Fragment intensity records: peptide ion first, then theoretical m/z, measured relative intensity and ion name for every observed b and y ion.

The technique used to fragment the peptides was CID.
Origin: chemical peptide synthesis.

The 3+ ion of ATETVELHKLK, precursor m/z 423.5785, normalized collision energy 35
173.09 [16] b2
319.72 [8] y5^2+
384.24 [2] y6^2+
388.29 [2] y3
403.18 [4] b4
433.78 [6] y7^2+
484.30 [35] y8^2+
548.82 [100] y9^2+
561.81 [3] b10^2+
599.35 [23] y10^2+

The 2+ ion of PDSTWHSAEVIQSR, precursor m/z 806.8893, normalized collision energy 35
262.15 [4] y2
300.12 [7] b3
390.21 [15] y3
401.17 [4] b4
441.69 [2] b8^2+
503.29 [17] y4
513.77 [12] y9^2+
555.75 [2] b10^2+
587.25 [12] b5
602.36 [29] y5
606.81 [5] y10^2+
612.29 [4] b11^2+
657.33 [11] y11^2+
676.32 [3] b12^2+
700.85 [73] y12^2+
724.30 [41] b6
731.40 [31] y6
758.36 [11] y13^2+
802.44 [9] y7
882.37 [11] b8
889.47 [91] y8
1011.42 [14] b9
1026.53 [100] y9
1110.49 [14] b10
1212.61 [17] y10
1223.57 [12] b11
1313.66 [5] y11
1351.63 [5] b12
1400.69 [4] y12
1438.66 [1] b13

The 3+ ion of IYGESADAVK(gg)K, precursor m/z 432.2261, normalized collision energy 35
147.11 [4] y1
244.66 [3] y3^2+
277.15 [27] b2
280.18 [7] y4^2+
334.18 [3] b3
337.70 [17] y5^2+
373.21 [5] y6^2+
389.25 [33] y2
416.73 [14] y7^2+
463.22 [7] b4
481.25 [6] y8^2+
488.32 [25] y3
509.76 [100] y9^2+
550.25 [9] b5
559.36 [13] y4
574.78 [4] b10^2+
591.29 [71] y10^2+
621.29 [8] b6
674.38 [22] y5
736.31 [14] b7
745.42 [2] y6
807.35 [8] b8
832.45 [3] y7

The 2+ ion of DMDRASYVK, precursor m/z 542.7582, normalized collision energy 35
246.18 [8] y2
247.07 [2] b2
362.10 [32] b3
409.24 [4] y3
420.17 [7] b7^2+
469.71 [2] b8^2+
485.24 [92] y8^2+
496.28 [3] y4
518.20 [5] b4
567.31 [5] y5
589.24 [2] b5
676.27 [10] b6
723.41 [4] y6
838.44 [6] y7
839.34 [60] b7
938.40 [100] b8

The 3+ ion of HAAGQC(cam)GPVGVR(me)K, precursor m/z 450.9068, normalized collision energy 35
147.11 [1] y1
169.08 [8] b4^2+
209.10 [29] b2
233.11 [11] b5^2+
237.16 [5] y4^2+
280.14 [5] b3
313.13 [8] b6^2+
317.23 [5] y2
335.22 [44] y6^2+
337.16 [10] b4
341.64 [10] b7^2+
363.73 [21] y7^2+
390.17 [8] b8^2+
416.30 [8] y3
439.70 [11] b9^2+
443.75 [17] y8^2+
465.22 [18] b5
468.21 [1] b10^2+
473.32 [64] y4
507.78 [2] y9^2+
517.75 [1] b11^2+
536.29 [24] y10^2+
571.81 [100] y11^2+
572.39 [57] y5
602.80 [9] b12^2+
607.33 [95] y12^2+
625.25 [11] b6
669.44 [49] y6
682.27 [40] b7
726.46 [23] y7
878.39 [2] b9
886.49 [3] y8

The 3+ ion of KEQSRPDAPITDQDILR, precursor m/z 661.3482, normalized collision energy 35
258.14 [3] b2
288.20 [3] y2
315.17 [1] b5^2+
386.20 [2] b3
401.29 [18] y3
421.21 [32] b7^2+
430.73 [2] y7^2+
456.73 [11] b8^2+
473.24 [3] b4
487.27 [5] y8^2+
505.26 [8] b9^2+
516.31 [6] y4
535.80 [17] y9^2+
561.80 [25] b10^2+
571.31 [29] y10^2+
612.32 [9] b11^2+
628.83 [9] y11^2+
629.34 [28] b5
644.37 [37] y5
669.84 [2] b12^2+
677.35 [3] y12^2+
726.39 [2] b6
733.87 [4] b13^2+
755.40 [5] y13^2+
759.40 [16] y6
791.38 [23] b14^2+
798.92 [15] y14^2+
841.42 [9] b7
847.92 [7] b15^2+
860.45 [37] y7
862.95 [34] y15^2+
904.46 [6] b16^2+
912.45 [12] b8
927.47 [100] y16^2+
973.53 [7] y8
1070.58 [7] y9
1122.59 [2] b10
1141.62 [21] y10
1353.70 [1] y12

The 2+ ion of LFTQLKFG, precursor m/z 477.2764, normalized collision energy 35
223.11 [37] y2
232.65 [42] y4^2+
261.16 [36] b2
347.20 [16] y6^2+
351.20 [12] y3
362.21 [10] b3
366.23 [2] b6^2+
420.73 [5] y7^2+
439.76 [18] b7^2+
464.29 [14] y4
490.27 [4] b4
592.35 [13] y5
603.35 [23] b5
693.39 [100] y6
731.45 [36] b6
840.46 [4] y7
878.51 [1] b7

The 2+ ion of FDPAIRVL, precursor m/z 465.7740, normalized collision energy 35
263.10 [12] b2
334.73 [100] y6^2+
387.27 [3] y3
392.24 [1] y7^2+
400.23 [3] b7^2+
500.36 [2] y4
544.28 [2] b5
571.39 [1] y5
668.45 [22] y6
799.45 [1] b7

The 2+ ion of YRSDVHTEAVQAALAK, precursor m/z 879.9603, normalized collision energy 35
320.17 [2] b2
331.23 [5] y3
402.27 [7] y4
407.20 [1] b3
450.76 [1] y9^2+
473.31 [8] y5
494.73 [2] b8^2+
522.23 [30] b4
530.25 [8] b9^2+
569.81 [2] y11^2+
579.78 [8] b10^2+
601.37 [7] y6
621.30 [11] b5
643.81 [23] b11^2+
676.86 [6] y13^2+
679.33 [51] b12^2+
700.44 [10] y7
714.85 [100] b13^2+
758.36 [18] b6
771.47 [60] y8
798.43 [19] y15^2+
806.91 [54] b15^2+
859.41 [5] b7
900.51 [4] y9
988.45 [15] b8
1001.56 [7] y10
1059.49 [8] b9
1138.62 [9] y11
1158.55 [19] b10
1237.69 [15] y12
1286.61 [11] b11
1357.65 [7] b12
1428.69 [11] b13
1439.75 [3] y14
1541.77 [8] b14
1612.81 [3] b15

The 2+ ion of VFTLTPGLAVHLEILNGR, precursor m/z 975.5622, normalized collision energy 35
346.18 [2] y3
348.19 [1] b3
459.27 [4] y4
562.32 [3] b5
572.35 [4] y5
646.38 [2] y12^2+
694.90 [36] y13^2+
701.39 [7] y6
745.43 [10] y14^2+
801.97 [4] y15^2+
802.97 [1] b15^2+
814.48 [9] y7
829.48 [2] b8
852.49 [20] y16^2+
900.52 [3] b9
926.03 [2] y17^2+
951.54 [21] y8
999.59 [2] b10
1050.61 [14] y9
1121.64 [21] y10
1136.65 [6] b11
1234.73 [3] y11
1249.73 [4] b12
1291.75 [5] y12
1378.77 [6] b13
1388.80 [100] y13
1489.85 [15] y14
1491.86 [2] b14
1602.93 [3] y15
1604.94 [2] b15

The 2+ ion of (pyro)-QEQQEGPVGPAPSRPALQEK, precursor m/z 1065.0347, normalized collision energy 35
369.14 [12] b3
404.21 [2] y3
497.20 [13] b4
517.30 [4] y4
588.34 [1] y5
597.34 [2] y11^2+
626.24 [29] b5
683.26 [10] b6
685.39 [14] y6
723.91 [12] y14^2+
752.42 [54] y15^2+
780.32 [1] b7
816.94 [9] y16^2+
841.49 [6] y7
863.43 [2] b17^2+
879.38 [12] b8
880.97 [5] y17^2+
927.46 [3] b18^2+
928.52 [4] y8
936.41 [15] b9
945.00 [5] y18^2+
1009.52 [3] y19^2+
1025.57 [72] y9
1033.46 [1] b10
1096.61 [5] y10
1104.50 [11] b11
1193.66 [39] y11
1250.69 [100] y12
1349.75 [4] y13
1444.68 [23] b14
1446.81 [15] y14
1503.83 [20] y15
1612.77 [6] b16
1632.87 [4] y16
1725.86 [11] b17
1853.91 [8] b18
1982.96 [6] b19

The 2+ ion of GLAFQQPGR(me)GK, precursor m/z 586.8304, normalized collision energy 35
171.11 [2] b2
204.13 [2] y2
242.15 [15] b3
374.25 [2] y3
389.22 [10] b4
392.72 [3] y7^2+
431.27 [6] y4
466.26 [38] y8^2+
485.27 [2] b9^2+
501.78 [43] y9^2+
513.78 [4] b10^2+
517.28 [7] b5
528.33 [100] y5
558.32 [7] y10^2+
645.34 [10] b6
656.38 [45] y6
784.44 [27] y7
799.41 [1] b8
931.51 [12] y8
969.53 [7] b9
1002.55 [5] y9
1026.55 [3] b10

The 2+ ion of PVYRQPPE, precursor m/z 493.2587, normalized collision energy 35
197.13 [16] b2
245.11 [18] y2
313.67 [2] y5^2+
322.68 [9] b5^2+
342.17 [56] y3
360.19 [3] b3
371.21 [31] b6^2+
395.20 [2] y6^2+
419.73 [20] b7^2+
444.73 [6] y7^2+
470.22 [15] y4
516.29 [14] b4
626.33 [15] y5
644.35 [69] b5
741.40 [7] b6
789.39 [100] y6
888.46 [10] y7

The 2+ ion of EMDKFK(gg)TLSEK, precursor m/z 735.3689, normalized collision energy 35
261.09 [2] b2
276.16 [7] y2
326.14 [1] b5^2+
363.19 [40] y3
376.12 [5] b3
410.23 [1] y6^2+
447.21 [1] b6^2+
476.27 [12] y4
483.77 [6] y7^2+
504.21 [8] b4
547.81 [97] y8^2+
554.28 [5] b8^2+
577.32 [52] y5
597.79 [7] b9^2+
605.33 [72] y9^2+
651.28 [18] b5
662.32 [19] b10^2+
670.85 [76] y10^2+
819.46 [59] y6
893.42 [19] b6
966.53 [100] y7
994.47 [7] b7
1094.62 [9] y8
1107.55 [20] b8
1194.58 [12] b9
1209.65 [14] y9
1323.62 [19] b10
1340.69 [1] y10